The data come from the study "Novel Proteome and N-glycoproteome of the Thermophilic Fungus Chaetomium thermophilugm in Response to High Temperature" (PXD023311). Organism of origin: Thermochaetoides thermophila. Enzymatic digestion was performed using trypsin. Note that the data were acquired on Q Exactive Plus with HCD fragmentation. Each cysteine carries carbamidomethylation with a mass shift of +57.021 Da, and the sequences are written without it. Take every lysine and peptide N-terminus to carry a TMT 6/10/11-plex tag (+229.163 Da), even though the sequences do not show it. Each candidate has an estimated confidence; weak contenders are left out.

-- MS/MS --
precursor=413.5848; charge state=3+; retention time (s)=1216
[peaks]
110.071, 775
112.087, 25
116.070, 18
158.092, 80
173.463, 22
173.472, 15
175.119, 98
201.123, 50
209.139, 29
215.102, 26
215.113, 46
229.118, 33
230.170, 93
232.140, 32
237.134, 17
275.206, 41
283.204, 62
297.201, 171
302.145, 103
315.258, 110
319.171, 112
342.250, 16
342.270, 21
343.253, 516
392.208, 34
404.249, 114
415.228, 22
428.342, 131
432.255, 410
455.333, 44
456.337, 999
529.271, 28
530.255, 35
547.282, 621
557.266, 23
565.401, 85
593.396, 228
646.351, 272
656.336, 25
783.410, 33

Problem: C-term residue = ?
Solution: Arginine, R.

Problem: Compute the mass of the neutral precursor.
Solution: First m/z − 1.00728, then × 3: 1237.733 Da.

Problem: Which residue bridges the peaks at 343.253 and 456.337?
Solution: The two peaks differ by 113.084; this matches leucine or isoleucine (L/I), residue mass 113.084.

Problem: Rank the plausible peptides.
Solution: LIHVDLSGR - very strong

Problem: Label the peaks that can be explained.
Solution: {"b2": 456.34, "imm H": 110.07, "y5": 547.28, "b1": 343.25, "y4": 432.26, "y6": 646.35, "b3": 593.40, "b3(2+)": 297.20, "a2": 428.34, "b5(2+)": 404.25, "y3": 319.17, "a1": 315.26, "y3-NH3": 302.15, "y1": 175.12, "cleaved tag": 230.17, "a3": 565.40, "y1-NH3": 158.09, "int LS": 201.12, "y2-NH3": 215.11, "y5-NH3": 530.26, "y7(2+)": 392.21, "y7": 783.41, "int DL": 229.12, "y2": 232.14, "int HV-CO": 209.14, "y5-H2O": 529.27, "int VD": 215.10, "imm R-NH3": 112.09, "y4-NH3": 415.23, "int HV": 237.13}